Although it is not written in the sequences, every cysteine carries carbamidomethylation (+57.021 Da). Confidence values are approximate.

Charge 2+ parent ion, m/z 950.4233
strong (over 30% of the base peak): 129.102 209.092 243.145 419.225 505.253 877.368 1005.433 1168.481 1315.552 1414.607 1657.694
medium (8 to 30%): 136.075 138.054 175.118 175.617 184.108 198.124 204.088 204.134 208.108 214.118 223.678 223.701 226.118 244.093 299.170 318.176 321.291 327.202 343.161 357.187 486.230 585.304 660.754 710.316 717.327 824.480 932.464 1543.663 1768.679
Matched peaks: 175.118 [y1 +R]; 505.253 [y4 +QMA]; 717.327 [y6 +PD]; 877.368 [y7 +C]; 1005.433 [y8 +Q]; 1168.481 [y9 +Y]; 1315.552 [y10 +F]; 1414.607 [y11 +V]; 1543.663 [y12 +E]; 1657.694 [y13 +N]; 243.145 [b2 +NK]; 357.187 [b3 +N]; 486.230 [b4 +E]; 585.304 [b5 +V]; 226.118 [b2-NH3]; 244.093 [int. NE]; 343.161 [int. NEV]; 136.075 [immonium Y]
Putative peptide: NKNEVFYQCPDQMAR (prob. 0.99)
Chemical formula: C80H122N24O26S2 | Mass error: -4.4 ppm | Explained intensity: 59% | Bonds covered: 10 of 14 | From protein: F-box only protein 3 (Fbxo3, Q9DC63)

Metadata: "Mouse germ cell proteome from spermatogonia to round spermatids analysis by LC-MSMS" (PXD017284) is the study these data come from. Sample origin: Mus musculus. The sample: material: male germ cells; fraction: fraction 2. Proteins were digested with trypsin. These are HCD spectra acquired on Q Exactive HF.